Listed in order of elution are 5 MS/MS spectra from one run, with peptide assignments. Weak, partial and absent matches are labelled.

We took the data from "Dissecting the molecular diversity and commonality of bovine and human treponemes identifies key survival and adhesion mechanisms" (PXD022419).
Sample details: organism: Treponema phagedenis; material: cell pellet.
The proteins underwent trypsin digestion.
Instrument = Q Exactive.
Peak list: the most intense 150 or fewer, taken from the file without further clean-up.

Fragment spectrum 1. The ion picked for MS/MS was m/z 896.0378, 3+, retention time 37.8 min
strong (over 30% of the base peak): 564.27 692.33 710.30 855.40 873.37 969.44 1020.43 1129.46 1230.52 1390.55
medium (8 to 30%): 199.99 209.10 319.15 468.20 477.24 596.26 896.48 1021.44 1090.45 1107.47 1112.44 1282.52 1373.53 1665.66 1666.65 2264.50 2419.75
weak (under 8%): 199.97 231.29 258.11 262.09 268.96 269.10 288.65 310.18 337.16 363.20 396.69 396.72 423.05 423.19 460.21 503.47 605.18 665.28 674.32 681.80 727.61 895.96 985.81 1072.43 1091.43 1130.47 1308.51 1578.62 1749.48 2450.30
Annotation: y3 at 363.20; y4 at 477.24; y5 at 564.27; y6 at 692.33; y7 at 855.40; y8 at 969.44; y9 at 1129.46; y10 at 1230.52; y11 at 1390.55; y13 at 1578.62; y14 at 1665.66; b2 at 209.10; b3 at 337.16; b4 at 468.20; b5 at 596.26; b6 at 710.30; b7 at 873.37; b8 at 1020.43; b9 at 1107.47; y4-NH3 at 460.21; y6-H2O at 674.32; y9-NH3 at 1112.44; y11-NH3 at 1373.53; b3-H2O at 319.15; int. TC(cam) at 262.09; b8+i at 1021.44; y9+i at 1130.47; y14+i at 1666.65
Putative IDs:
#1 HAQMQNYFSSTC(cam)TC(cam)NYQSNSTR as its M+1 isotope | 99%
Theoretical neutral mass: 2684.0802 Da
Bonds covered: 17 of 21
Residues the ladder does not order: H1-A2, S10-T11, S20-R22

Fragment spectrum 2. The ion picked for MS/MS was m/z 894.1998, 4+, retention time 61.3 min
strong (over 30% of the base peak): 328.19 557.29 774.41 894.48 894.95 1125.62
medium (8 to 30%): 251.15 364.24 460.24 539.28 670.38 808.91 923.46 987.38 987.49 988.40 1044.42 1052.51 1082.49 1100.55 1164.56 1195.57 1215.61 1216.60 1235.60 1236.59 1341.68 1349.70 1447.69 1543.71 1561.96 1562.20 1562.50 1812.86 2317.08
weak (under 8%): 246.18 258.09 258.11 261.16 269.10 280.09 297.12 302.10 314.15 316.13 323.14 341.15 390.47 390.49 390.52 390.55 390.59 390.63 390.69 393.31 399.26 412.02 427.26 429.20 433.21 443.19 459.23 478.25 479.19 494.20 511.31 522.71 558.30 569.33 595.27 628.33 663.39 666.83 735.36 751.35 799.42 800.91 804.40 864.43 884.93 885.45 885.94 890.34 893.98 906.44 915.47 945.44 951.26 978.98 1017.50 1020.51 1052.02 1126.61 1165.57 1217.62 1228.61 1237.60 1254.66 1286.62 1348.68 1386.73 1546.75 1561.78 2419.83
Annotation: y4 at 460.24; y5 at 557.29; y6 at 670.38; y7 at 799.42; y10 at 1125.62; y11 at 1254.66; y12 at 1341.68; y14(2+) at 808.91; y16(2+) at 923.46; y18(2+) at 1052.02; b3 at 314.15; b4 at 443.19; b10 at 1100.55; b11 at 1228.61; b15(2+) at 864.43; b17(2+) at 978.98; b18(2+) at 1052.51; y5-H2O at 539.28; y20-NH3(2+) at 1164.56; b3-NH3 at 297.12; b16-NH3(2+) at 906.44; int. PTKEL at 569.33; y5+i at 558.30; y10+i at 1126.61
Putative IDs:
#1 NAQESTDKLIQELEQTQFQSEPTKELPPESK as its M+1 isotope | 99%
Theoretical neutral mass: 3571.7530 Da
Bonds covered: 15 of 30
Residues the ladder does not order: N1-Q3, S5-I10, E12-L13, E14-Q15, T16-Q17, P22-K24, P28-K31

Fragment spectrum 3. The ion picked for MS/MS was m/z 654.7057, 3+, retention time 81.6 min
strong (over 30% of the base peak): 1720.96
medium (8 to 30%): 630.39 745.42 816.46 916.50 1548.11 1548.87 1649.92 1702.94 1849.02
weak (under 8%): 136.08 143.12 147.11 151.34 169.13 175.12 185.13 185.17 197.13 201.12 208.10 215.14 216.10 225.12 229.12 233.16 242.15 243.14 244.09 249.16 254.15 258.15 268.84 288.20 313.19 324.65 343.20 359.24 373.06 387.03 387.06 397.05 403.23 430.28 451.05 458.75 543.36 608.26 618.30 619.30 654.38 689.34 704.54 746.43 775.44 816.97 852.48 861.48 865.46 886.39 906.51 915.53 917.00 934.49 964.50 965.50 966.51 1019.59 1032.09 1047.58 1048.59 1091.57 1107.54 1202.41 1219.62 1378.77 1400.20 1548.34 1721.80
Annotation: none made
Putative IDs: no confident match

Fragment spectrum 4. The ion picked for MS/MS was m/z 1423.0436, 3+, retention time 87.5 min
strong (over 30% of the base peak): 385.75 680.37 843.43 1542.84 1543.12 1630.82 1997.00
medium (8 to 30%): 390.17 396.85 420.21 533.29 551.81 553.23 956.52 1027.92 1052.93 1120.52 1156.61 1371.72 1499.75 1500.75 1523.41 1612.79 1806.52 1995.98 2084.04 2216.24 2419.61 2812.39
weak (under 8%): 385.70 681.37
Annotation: y4 at 420.21; y5 at 533.29; y6 at 680.37; y7 at 843.43; y8 at 956.52; y10 at 1156.61; y13 at 1371.72; y14 at 1499.75; y19 at 1997.00; y20 at 2084.04; b15-NH3 at 1612.79; int. PEY at 390.17; int. PEYY at 553.23; y6+i at 681.37; y14+i at 1500.75
Putative IDs:
#1 MQQKPDGSVTLTELTPEYYSPVSDVQSAGSLLYFLSEGK as its M+2 isotope | 55%
#2 MQ(deam)QKPDGSVTLTELTPEYYSPVSDVQSAGSLLYFLSEGK as its M+1 isotope | 20%
#3 MQQ(deam)KPDGSVTLTELTPEYYSPVSDVQSAGSLLYFLSEGK as its M+1 isotope | 15%
Either deamidation, or the instrument picked a heavier isotope.

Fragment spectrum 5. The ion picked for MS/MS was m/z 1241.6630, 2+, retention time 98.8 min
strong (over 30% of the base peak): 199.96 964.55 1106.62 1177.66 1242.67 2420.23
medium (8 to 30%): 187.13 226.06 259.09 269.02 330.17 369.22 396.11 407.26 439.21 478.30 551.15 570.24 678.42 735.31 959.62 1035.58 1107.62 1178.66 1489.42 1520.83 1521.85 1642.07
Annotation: y3 at 407.26; y4 at 478.30; y6 at 678.42; y9 at 964.55; y10 at 1035.58; y11 at 1106.62; y12 at 1177.66; y15 at 1520.83; b2 at 259.09; b5-H2O at 570.24; int. EIS at 330.17; y11+i at 1107.62
Putative IDs:
#1 EEISELFLTELAAAGTQSIAFLK as its M+1 isotope | 90%
Theoretical neutral mass: 2480.3050 Da
Bonds covered: 9 of 22
Residues the ladder does not order: I3-L8, T9-L11, G15-Q17, S18-I19, F21-K23